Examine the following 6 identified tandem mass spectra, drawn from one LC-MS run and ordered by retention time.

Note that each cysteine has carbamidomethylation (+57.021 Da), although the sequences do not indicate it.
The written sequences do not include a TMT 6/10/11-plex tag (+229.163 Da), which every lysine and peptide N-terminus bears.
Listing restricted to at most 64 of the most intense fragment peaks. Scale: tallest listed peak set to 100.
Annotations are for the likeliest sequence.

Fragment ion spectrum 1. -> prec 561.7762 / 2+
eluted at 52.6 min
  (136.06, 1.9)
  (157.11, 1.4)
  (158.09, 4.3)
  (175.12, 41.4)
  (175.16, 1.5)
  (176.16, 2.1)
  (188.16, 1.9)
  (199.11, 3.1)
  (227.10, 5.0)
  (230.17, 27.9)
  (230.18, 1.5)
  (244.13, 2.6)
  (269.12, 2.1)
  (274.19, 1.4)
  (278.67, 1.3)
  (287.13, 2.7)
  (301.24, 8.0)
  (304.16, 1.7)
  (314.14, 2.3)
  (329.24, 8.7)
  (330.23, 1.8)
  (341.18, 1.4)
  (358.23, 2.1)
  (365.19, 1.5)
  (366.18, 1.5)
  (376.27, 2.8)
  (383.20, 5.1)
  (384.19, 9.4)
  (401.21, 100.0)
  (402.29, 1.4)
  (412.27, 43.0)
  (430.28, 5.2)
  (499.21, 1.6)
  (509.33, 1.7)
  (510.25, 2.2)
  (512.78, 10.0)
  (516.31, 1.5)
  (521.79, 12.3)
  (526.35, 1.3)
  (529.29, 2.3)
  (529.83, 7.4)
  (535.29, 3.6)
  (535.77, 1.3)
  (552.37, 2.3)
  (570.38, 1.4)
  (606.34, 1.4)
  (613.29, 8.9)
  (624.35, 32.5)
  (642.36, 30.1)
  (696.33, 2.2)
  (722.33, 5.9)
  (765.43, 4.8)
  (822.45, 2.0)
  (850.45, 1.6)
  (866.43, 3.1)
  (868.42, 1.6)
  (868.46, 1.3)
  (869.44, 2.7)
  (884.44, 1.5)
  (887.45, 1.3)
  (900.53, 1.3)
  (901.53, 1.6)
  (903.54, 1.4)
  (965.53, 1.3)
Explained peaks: 175.12 (y1 +R), 304.16 (y2 +E), 401.21 (y3 +P), 613.29 (y5 +PD), 329.24 (b1 +V), 510.25 (b2 +T[Phospho]), 722.33 (b4 +PD), 157.11 (y1-H2O), 158.09 (y1-NH3), 287.13 (y2-NH3), 383.20 (y3-H2O), 384.19 (y3-NH3), 499.21 (y4-NH3), 696.33 (y6-H3PO4), 412.27 (b2-H3PO4), 509.33 (b3-H3PO4), 624.35 (b4-H3PO4), 850.45 (b6-H3PO4), 301.24 (a1), 512.78 (precursor-H3PO4++), 199.11 (internal PE-CO), 227.10 (internal PE), 230.17 (intact tag)
Top candidate: VT[Phospho]PDPER
Chance of being right: 0.99
Modifications: phosphorylation on T2
Elemental formula: C42[13C]4H77N11[15N]O18P
From protein: Signal recognition particle subunit SRP72 (SRP72, O76094)
Measured neutral mass: 1121.538 Da

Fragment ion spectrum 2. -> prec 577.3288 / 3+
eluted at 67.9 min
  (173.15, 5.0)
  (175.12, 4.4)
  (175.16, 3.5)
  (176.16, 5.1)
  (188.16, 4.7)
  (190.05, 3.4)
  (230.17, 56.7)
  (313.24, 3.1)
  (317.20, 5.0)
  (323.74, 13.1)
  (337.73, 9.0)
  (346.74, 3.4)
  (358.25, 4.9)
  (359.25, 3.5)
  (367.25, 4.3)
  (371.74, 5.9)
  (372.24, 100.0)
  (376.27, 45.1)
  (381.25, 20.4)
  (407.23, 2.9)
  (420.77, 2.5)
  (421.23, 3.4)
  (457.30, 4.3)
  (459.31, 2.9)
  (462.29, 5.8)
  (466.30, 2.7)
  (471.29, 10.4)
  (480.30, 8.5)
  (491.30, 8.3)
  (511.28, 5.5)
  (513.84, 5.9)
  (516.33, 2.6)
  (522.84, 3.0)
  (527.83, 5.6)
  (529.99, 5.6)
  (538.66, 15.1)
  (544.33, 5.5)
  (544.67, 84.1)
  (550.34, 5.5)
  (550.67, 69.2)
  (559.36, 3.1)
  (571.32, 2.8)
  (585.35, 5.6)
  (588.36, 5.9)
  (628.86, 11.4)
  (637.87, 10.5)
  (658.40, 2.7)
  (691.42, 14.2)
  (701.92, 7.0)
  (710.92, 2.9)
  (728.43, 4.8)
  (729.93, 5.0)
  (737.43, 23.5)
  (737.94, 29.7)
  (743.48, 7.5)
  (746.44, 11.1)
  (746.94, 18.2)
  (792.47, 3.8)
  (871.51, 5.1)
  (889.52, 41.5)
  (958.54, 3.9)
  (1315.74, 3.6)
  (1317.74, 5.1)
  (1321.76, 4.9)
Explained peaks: 376.27 (y1 +K), 491.30 (y2 +D), 691.42 (y4 +IS), 792.47 (y5 +T), 889.52 (y6 +P), 317.20 (b1 +S), 337.73 (b2++ +K), 421.23 (b3++ +S[Phospho]), 871.51 (y6-H2O), 958.54 (y7-H3PO4), 658.40 (y8-H3PO4++), 743.48 (b3-H3PO4), 372.24 (b3-H3PO4++), 420.77 (b4-H3PO4++), 471.29 (b5-H3PO4++), 511.28 (b5-H2O++), 527.83 (b6-H3PO4++), 628.86 (b8-H3PO4++), 544.67 (precursor-H3PO4+++), 571.32 (precursor-H2O+++), 230.17 (intact tag)
Top candidate: SKS[Phospho]PTISDK
Chance of being right: 0.99
Modifications: phosphorylation on S3
Elemental formula: C64[13C]12H132N14[15N]3O25P
From protein: Zinc finger protein 609 (ZNF609, O15014)
Measured neutral mass: 1728.965 Da

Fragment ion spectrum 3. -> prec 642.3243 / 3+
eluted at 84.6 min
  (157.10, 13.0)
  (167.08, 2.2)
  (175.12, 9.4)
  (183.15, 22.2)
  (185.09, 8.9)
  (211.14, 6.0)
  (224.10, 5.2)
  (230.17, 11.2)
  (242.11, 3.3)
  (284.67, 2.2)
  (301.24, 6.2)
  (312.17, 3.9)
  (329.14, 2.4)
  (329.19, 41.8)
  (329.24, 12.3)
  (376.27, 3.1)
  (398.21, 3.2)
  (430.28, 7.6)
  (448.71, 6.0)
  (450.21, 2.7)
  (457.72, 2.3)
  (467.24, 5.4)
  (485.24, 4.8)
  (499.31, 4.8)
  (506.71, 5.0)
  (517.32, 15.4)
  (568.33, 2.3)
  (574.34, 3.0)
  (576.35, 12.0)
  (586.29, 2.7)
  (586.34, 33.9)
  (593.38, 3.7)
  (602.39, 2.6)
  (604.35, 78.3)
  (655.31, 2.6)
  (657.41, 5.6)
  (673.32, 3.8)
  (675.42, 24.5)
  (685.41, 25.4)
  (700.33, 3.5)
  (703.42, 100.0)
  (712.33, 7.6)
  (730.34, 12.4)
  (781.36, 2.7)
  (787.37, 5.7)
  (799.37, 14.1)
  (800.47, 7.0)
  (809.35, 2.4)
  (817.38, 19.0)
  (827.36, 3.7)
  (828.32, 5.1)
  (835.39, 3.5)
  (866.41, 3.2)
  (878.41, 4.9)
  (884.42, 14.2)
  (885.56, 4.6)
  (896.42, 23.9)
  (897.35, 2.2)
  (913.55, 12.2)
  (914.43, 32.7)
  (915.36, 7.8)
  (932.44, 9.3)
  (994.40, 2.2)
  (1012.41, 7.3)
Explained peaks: 175.12 (y1 +R), 329.19 (y3 +PG), 828.32 (y8), 915.36 (y9 +S), 1012.41 (y10 +P), 506.71 (y10++), 329.24 (b1 +V), 430.28 (b2 +T), 517.32 (b3 +S), 604.35 (b4 +S), 703.42 (b5 +V), 800.47 (b6 +P), 913.55 (b7 +L), 312.17 (y3-NH3), 398.21 (y4-H3PO4), 485.24 (y5-H3PO4), 586.29 (y6-H3PO4), 673.32 (y7-H3PO4), 730.34 (y8-H3PO4), 817.38 (y9-H3PO4), 897.35 (y9-H2O), 914.43 (y10-H3PO4), 994.40 (y10-H2O), 457.72 (y10-H3PO4++), 499.31 (b3-H2O), 586.34 (b4-H2O), 685.41 (b5-H2O), 301.24 (a1), 576.35 (a4), 675.42 (a5), 885.56 (a7), 157.10 (internal PS-CO), 167.08 (internal PS-H2O), 183.15 (internal PL-CO), 185.09 (internal PS), 211.14 (internal PL), 224.10 (internal PSG-H2O), 242.11 (internal PSG), 329.14 (internal PSGS), 230.17 (intact tag)
Top candidate: VTSSVPLPSGSTSS[Phospho]PGR
Chance of being right: 0.95
Modifications: phosphorylation on S14
Elemental formula: C75[13C]4H135N21[15N]O31P
From protein: Sorting nexin-17 (SNX17, Q15036)
Measured neutral mass: 1923.951 Da

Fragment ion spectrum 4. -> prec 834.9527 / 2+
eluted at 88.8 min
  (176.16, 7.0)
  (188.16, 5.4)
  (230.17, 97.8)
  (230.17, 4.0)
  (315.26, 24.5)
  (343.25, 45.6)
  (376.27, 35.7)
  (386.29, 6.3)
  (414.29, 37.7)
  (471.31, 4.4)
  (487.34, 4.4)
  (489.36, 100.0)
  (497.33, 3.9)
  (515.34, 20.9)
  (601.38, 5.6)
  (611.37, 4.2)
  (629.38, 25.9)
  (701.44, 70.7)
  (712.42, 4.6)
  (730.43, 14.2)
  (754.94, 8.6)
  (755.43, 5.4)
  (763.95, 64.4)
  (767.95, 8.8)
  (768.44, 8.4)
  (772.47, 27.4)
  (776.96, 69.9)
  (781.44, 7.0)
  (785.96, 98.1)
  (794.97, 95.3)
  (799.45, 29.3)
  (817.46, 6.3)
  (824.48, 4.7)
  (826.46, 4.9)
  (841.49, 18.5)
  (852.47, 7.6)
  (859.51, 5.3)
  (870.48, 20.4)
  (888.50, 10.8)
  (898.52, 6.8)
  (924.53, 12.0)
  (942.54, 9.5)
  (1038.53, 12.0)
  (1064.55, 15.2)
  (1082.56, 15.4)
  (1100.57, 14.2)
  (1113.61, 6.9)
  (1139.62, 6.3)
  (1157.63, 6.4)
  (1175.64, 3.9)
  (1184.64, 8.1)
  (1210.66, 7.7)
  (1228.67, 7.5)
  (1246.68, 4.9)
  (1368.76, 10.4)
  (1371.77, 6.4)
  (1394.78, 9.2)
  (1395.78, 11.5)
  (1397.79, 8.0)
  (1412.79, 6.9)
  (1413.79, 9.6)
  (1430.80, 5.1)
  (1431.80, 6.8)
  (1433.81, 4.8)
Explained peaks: 376.27 (y1 +K), 489.36 (y2 +L), 701.44 (y4 +PD), 772.47 (y5 +A), 343.25 (b1 +L), 414.29 (b2 +A), 515.34 (b3 +T), 629.38 (b4 +N), 730.43 (b5 +T), 841.49 (y6-H3PO4), 942.54 (y7-H3PO4), 1157.63 (y9-H3PO4), 1228.67 (y10-H3PO4), 497.33 (b3-H2O), 611.37 (b4-H2O), 712.42 (b5-H2O), 799.45 (b6-H3PO4), 870.48 (b7-H3PO4), 1082.56 (b9-H3PO4), 315.26 (a1), 386.29 (a2), 487.34 (a3), 601.38 (a4), 785.96 (precursor-H3PO4++), 230.17 (intact tag)
Top candidate: LATNTS[Phospho]APDLK
Chance of being right: 0.95
Modifications: phosphorylation on S6
Elemental formula: C64[13C]8H124N15[15N]2O25P
From protein: Microtubule-associated protein 4 (MAP4, P27816)
Measured neutral mass: 1667.891 Da

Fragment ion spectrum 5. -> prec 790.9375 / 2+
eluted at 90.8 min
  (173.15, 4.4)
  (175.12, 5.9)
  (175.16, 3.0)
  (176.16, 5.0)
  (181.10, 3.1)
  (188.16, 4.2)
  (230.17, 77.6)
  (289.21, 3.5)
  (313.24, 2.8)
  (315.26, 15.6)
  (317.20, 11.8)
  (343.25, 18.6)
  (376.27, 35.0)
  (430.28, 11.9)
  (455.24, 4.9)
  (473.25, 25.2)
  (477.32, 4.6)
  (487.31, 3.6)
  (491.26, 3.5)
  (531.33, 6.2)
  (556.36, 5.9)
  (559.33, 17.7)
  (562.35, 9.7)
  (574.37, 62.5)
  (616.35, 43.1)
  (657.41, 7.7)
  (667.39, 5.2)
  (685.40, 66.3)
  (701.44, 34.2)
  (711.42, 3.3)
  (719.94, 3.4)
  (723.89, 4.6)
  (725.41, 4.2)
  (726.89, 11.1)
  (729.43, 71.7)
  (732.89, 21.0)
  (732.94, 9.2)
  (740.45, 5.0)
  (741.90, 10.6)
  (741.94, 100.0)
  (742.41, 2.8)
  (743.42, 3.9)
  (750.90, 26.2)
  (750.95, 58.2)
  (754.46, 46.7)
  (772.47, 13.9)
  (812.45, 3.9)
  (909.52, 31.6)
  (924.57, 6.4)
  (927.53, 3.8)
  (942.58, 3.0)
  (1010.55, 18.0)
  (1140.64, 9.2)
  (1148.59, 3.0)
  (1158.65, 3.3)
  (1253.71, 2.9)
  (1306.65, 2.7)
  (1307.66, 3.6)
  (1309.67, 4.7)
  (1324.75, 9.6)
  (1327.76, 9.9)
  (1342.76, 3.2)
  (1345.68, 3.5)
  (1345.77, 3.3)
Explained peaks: 376.27 (y1 +K), 477.32 (y2 +T), 574.37 (y3 +P), 343.25 (b1 +I), 430.28 (b2 +S), 559.33 (b3 +E), 616.35 (b4 +G), 729.43 (b5 +L), 556.36 (y3-H2O), 657.41 (y4-H3PO4), 754.46 (y5-H3PO4), 924.57 (y7-H3PO4), 1140.64 (y9-H3PO4), 711.42 (b5-H2O), 909.52 (b7-H3PO4), 315.26 (a1), 531.33 (a3), 701.44 (a5), 741.94 (precursor-H3PO4++), 230.17 (intact tag)
Top candidate: ISEGLPT[Phospho]PTK
Chance of being right: 0.99
Modifications: phosphorylation on T7
Elemental formula: C62[13C]8H120N13[15N]2O23P
From protein: Retinoblastoma-associated protein (RB1, P06400)
Measured neutral mass: 1579.860 Da

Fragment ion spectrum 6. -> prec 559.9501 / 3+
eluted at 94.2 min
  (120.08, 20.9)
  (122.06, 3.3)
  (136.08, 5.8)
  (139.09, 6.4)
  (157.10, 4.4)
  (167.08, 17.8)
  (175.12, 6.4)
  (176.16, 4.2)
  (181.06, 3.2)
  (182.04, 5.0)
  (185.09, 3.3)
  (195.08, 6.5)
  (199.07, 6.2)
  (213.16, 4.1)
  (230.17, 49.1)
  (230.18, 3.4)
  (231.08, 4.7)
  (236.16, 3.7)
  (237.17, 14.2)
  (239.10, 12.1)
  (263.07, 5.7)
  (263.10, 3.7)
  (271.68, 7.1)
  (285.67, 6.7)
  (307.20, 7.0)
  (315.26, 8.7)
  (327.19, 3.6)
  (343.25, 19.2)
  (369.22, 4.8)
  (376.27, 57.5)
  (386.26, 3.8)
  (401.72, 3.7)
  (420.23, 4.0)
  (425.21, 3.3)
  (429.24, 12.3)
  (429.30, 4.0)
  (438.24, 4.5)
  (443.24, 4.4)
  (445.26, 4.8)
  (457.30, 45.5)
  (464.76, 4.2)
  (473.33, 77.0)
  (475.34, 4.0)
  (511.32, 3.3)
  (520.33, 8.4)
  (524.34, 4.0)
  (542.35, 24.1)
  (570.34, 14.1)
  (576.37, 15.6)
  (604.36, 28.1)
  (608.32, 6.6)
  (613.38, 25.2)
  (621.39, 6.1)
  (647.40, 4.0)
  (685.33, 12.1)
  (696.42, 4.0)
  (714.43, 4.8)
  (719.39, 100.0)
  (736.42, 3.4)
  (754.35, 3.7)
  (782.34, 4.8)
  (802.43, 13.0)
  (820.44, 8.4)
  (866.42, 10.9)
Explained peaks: 376.27 (y1 +K), 473.33 (y2 +P), 237.17 (y2++), 343.25 (b1 +L), 457.30 (b2 +N), 604.36 (b3 +F), 719.39 (b4 +D), 866.42 (b5 +M[Oxidation]), 542.35 (y3-H3PO4), 271.68 (y3-H3PO4++), 613.38 (y4-H3PO4), 307.20 (y4-H3PO4++), 714.43 (y5-H3PO4), 802.43 (b5-CH4SO), 315.26 (a1), 429.30 (a2), 576.37 (a3), 263.07 (internal DM[Oxidation]), 263.10 (internal FD), 120.08 (imm. F), 230.17 (intact tag)
Top candidate: LNFDM[Oxidation]TAS[Phospho]PK
Chance of being right: 0.99
Modifications: oxidation on M5 and phosphorylation on S8
Elemental formula: C65[13C]8H119N14[15N]2O24PS
From protein: MYND-type zinc finger-containing chromatin reader ZMYND8 (ZMYND8, Q9ULU4)
Measured neutral mass: 1676.828 Da

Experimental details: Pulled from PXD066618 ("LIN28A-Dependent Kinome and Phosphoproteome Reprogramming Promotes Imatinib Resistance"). In terms of species, the sample is from Homo sapiens. The study compares the proteome and phosphoproteome of the K562 chronic myeloid leukemia cell line with an imatinib-resistant derivative (ImR), cultured with or without imatinib, to find mediators of tyrosine kinase inhibitor resistance. Further TMT plexes compare ImR cells with LIN28A shRNA knockdown against scrambled control, and K562 cells overexpressing LIN28A against empty vector. Each run is a high-pH fraction of one multiplexed TMT-11plex pool, so conditions are mixed within each run. Sample details: material: cells; medium: IMDM with GlutaMAX and 10% fetal bovine serum; extract: pSer/pThr phosphopeptides (Ti4+-IMAC). The digest was prepared with trypsin. Peptides were fragmented with HCD and the spectra were recorded on Q Exactive Plus.